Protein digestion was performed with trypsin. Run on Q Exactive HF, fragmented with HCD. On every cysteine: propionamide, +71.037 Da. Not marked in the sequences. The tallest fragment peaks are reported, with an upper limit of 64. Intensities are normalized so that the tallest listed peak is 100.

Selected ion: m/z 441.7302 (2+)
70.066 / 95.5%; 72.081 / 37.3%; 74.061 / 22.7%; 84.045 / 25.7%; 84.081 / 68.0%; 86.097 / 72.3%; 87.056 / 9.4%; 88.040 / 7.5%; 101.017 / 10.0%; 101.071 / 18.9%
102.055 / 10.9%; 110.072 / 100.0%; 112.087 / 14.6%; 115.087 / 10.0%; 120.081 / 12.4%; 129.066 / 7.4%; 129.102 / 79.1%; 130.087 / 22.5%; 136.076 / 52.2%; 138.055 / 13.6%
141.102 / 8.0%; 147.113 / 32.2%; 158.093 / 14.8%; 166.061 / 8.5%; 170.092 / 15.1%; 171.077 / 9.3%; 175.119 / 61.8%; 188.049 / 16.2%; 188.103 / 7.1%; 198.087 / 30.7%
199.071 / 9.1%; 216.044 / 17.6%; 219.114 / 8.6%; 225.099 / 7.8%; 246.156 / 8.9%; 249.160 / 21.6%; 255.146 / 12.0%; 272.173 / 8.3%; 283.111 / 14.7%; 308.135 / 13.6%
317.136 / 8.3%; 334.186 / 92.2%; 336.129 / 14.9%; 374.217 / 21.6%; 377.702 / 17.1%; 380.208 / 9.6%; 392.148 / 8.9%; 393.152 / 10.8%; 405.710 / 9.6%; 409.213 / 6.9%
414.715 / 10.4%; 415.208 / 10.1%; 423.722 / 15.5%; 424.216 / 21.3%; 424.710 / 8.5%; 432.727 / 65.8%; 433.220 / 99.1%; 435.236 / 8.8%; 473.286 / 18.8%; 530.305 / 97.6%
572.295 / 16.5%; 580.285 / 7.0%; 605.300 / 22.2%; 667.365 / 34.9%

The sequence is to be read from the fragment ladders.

Precursor m/z 441.7302 at 2+ works out to 881.446 Da neutral mass.

y-ion ladder, read starting at the C-terminus, from H2O plus a proton (19.018):
y1 175.119: +156.101 = R
y2 246.156: +71.037 = A
y3 374.217: +128.061 = Q
y4 473.286: +99.069 = V
y5 530.305: +57.019 = G
y6 667.365: +137.060 = H
From: last y ion; to: whole peptide (MH+); difference: 215.09 = tentatively N + T, or Q + S, order unknown

So far the sequence reads [215.09 Da]HGVQAR, with masses in place of the unread parts.

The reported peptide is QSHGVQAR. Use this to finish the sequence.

215.09 = QS (calculated 215.091)
Whole peptide: calculated 881.447 Da, measured 881.446.

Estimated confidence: 99%
Ion assignments: {"175.119": "y1", "246.156": "y2", "374.217": "y3", "473.286": "y4", "530.305": "y5", "667.365": "y6", "334.186": "y6^2", "377.702": "y7^2", "158.093": "y1-NH3", "198.087": "b2-H2O", "199.071": "b2-NH3", "336.129": "b3-NH3", "393.152": "b4-NH3", "101.071": "a1", "188.103": "a2", "432.727": "parent-H2O^2", "433.220": "parent-NH3^2", "225.099": "internal SH", "72.081": "imm. V", "84.045": "imm. Q-NH3", "110.072": "imm. H", "112.087": "imm. R-NH3"}